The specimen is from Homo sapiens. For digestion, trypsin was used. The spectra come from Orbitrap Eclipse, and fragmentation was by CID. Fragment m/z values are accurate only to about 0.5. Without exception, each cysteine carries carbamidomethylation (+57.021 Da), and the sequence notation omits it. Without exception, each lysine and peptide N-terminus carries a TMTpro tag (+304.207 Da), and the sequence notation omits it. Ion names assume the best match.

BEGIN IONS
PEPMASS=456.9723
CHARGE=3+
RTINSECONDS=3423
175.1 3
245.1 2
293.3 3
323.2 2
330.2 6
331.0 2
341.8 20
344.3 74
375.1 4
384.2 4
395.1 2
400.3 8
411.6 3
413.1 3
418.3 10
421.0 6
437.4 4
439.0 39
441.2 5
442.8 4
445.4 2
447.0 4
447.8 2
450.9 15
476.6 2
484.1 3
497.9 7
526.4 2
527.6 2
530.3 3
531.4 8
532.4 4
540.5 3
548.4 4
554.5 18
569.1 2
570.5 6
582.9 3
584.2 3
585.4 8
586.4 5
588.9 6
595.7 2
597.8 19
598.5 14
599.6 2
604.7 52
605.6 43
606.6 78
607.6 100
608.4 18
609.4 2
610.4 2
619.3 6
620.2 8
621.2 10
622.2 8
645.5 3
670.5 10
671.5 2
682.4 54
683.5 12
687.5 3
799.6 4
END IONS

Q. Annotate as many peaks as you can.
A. 344.3 (b(3) 2+) | 682.4 (y(6)) | 341.8 (y(6) 2+) | 597.8 (b(8) 2+) | 554.5 (b(7) 2+) | 450.9 (precursor-H2O 3+) | 683.5 (y(6) isotope) | 418.3 (b(1)) | 670.5 (b(3)-NH3) | 531.4 (b(2)) | 585.4 (y(5)) | 497.9 (b(6) 2+) | 175.1 (y(1)) | 687.5 (b(3)) | 293.3 (y(5) 2+) | 671.5 (b(3)-NH3 isotope)

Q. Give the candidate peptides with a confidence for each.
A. LLRPPIISR 99%

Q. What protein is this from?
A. Retinoschisin (RS1, O15537), residues 189 to 197.

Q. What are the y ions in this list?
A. y1, y5 and y6.

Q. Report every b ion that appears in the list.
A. b1, b2, b3, b6, b7 and b8.

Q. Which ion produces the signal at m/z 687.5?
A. The ion b(3) gives the peak at m/z 687.5; it corresponds to the first 3 residues (LLR), charge 1+.